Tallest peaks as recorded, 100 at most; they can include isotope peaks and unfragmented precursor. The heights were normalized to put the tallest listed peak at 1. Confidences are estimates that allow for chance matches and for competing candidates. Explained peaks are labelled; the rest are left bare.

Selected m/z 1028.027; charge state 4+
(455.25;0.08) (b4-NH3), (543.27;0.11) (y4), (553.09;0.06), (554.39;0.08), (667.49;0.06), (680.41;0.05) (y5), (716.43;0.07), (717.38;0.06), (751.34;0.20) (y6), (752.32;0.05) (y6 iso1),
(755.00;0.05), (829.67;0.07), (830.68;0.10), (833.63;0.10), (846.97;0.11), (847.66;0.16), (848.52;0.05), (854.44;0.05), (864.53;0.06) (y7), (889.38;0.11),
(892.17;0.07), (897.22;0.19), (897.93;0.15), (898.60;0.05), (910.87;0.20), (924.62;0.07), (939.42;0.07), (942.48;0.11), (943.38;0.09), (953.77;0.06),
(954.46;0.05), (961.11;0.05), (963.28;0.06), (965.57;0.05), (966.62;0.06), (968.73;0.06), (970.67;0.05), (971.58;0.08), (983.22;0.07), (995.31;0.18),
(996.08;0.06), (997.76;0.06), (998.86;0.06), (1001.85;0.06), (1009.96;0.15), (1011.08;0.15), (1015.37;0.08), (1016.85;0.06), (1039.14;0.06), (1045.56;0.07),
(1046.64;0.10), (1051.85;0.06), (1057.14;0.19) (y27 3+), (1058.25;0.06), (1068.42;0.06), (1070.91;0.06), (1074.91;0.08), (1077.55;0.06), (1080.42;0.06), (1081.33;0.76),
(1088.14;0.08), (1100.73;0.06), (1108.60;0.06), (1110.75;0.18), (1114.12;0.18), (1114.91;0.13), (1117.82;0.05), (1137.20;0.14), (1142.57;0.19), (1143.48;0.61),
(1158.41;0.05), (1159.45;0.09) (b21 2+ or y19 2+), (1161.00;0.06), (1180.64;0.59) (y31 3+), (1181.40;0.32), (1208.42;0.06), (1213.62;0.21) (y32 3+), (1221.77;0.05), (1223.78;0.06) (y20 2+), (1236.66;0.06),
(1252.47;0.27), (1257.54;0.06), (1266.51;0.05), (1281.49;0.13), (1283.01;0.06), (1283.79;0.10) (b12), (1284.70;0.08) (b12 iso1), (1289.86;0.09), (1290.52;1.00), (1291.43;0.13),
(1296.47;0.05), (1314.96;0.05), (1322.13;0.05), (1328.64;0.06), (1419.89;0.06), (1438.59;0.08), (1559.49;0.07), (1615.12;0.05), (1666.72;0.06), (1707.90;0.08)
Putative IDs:
* QIDDVLSVASVRPAVLQVEC(cam)HPYLAQNELIAHC(cam)HAR | secure
Mods: carbamidomethylation on C20 and carbamidomethylation on C33
Formula: C178H286N54O54S2
Share of listed intensity explained: 16%
Protein: Aldo-keto reductase family 1 member A1 (Akr1a1, Q9JII6)
Location: 168-203
Protein's organism: Mus musculus
Precursor neutral mass: 4108.079 Da
Residues the ladder does not order: Q1-D4, L6-A9, S10-R12, P13-L16, Q17-L29, C33-R36

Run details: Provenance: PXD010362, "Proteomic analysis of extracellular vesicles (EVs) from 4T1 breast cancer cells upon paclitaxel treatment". The sample was sourced from Mus musculus. EVs isolated from conditioned EV-depleted medium by sequential ultracentrifugation; 17 µg protein digested in solution, StageTip desalted; nano-RP LC (Ultimate 3000) coupled to LTQ Orbitrap Elite, LC-MS/MS. Experimental condition: strain: 4T1; material: extracellular vesicles; treatment: paclitaxel; time: 72 h; medium: EV-depleted medium with 5% FBS. The mass spectrometer was LTQ Orbitrap Elite. The fragment scans are low resolution (about ±0.5 m/z).